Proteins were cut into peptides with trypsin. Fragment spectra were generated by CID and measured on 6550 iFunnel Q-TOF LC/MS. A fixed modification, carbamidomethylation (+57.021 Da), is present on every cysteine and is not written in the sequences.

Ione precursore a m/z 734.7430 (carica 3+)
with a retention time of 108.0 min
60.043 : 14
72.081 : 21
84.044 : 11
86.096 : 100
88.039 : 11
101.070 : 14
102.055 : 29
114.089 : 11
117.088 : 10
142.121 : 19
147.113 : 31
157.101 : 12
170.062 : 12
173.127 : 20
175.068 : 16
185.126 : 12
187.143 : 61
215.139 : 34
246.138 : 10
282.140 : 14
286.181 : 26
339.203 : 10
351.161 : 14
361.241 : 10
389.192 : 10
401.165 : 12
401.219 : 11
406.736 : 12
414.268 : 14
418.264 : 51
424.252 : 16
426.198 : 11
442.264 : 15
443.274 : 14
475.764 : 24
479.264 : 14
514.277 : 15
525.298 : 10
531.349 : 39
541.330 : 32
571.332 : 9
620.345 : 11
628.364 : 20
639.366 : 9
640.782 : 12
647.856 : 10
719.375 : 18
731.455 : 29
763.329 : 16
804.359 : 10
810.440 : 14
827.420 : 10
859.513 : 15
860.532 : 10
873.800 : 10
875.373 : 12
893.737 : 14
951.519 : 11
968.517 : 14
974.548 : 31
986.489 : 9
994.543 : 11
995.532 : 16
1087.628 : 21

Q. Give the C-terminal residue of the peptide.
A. Lysine (K).

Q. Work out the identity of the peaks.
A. y1 147.113 | y3 361.241 | y4 418.264 | y5 531.349 | y7 731.455 | y8 859.513 | y9 974.548 | y10 1087.628 | y20^2 994.543 | b2 215.139 | b3 286.181 | b5 442.264 | b6 541.330 | b7 628.364 | y9-17^2 479.264 | b5-18 424.252 | a2 187.143 | a5 414.268 | internal LA 185.126 | imm. S 60.043 | imm. V 72.081 | imm. E-18 84.044 | imm. L/I 86.096 | imm. D 88.039 | imm. Q 101.070 | imm. E 102.055

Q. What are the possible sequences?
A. TLAGVVSLASSEIDQSLIGTLK - confident, 99%

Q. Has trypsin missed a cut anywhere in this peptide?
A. None present.

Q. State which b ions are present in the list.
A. b2, b3, b5, b6 and b7.